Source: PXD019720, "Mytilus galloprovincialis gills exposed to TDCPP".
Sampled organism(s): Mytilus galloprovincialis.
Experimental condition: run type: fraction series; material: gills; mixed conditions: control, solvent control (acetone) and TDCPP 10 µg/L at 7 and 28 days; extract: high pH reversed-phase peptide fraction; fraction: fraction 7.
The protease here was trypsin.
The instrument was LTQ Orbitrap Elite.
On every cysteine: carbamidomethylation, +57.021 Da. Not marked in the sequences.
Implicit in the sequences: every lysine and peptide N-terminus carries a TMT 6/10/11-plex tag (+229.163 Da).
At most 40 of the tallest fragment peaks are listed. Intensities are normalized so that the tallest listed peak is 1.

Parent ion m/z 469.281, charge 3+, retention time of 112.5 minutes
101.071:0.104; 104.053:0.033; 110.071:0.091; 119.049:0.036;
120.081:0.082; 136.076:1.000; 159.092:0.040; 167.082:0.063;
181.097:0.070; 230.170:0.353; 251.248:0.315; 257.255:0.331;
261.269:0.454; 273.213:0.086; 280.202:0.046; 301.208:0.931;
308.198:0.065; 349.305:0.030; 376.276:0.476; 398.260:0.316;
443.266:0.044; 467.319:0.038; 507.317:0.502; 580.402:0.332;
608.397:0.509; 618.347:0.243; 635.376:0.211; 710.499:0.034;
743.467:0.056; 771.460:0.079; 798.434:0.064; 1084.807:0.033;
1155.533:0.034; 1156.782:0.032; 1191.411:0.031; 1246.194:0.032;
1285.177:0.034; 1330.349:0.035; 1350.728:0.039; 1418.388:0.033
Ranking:
  APPLYQMK - 0.99
Chemical formula: C60[13C]8H110N12[15N]2O15S | Neutral mass: 1404.821 Da | Order not shown by the fragments: P3-L4
Peak labels:
101.071:0.104 "imm(Q)"; 104.053:0.033 "imm(M)"; 110.071:0.091 "none"; 119.049:0.036 "none";
120.081:0.082 "none"; 136.076:1.000 "imm(Y)"; 159.092:0.040 "none"; 167.082:0.063 "none";
181.097:0.070 "none"; 230.170:0.353 "whole tag"; 251.248:0.315 "none"; 257.255:0.331 "none";
261.269:0.454 "none"; 273.213:0.086 "a1"; 280.202:0.046 "none"; 301.208:0.931 "b1";
308.198:0.065 "internal-PPL"; 349.305:0.030 "none"; 376.276:0.476 "y1"; 398.260:0.316 "b2";
443.266:0.044 "none"; 467.319:0.038 "a3"; 507.317:0.502 "y2"; 580.402:0.332 "a4";
608.397:0.509 "b4"; 618.347:0.243 "y3-NH3"; 635.376:0.211 "y3"; 710.499:0.034 "none";
743.467:0.056 "a5"; 771.460:0.079 "b5"; 798.434:0.064 "y4"; 1084.807:0.033 "none";
1155.533:0.034 "none"; 1156.782:0.032 "none"; 1191.411:0.031 "none"; 1246.194:0.032 "none";
1285.177:0.034 "none"; 1330.349:0.035 "none"; 1350.728:0.039 "none"; 1418.388:0.033 "none"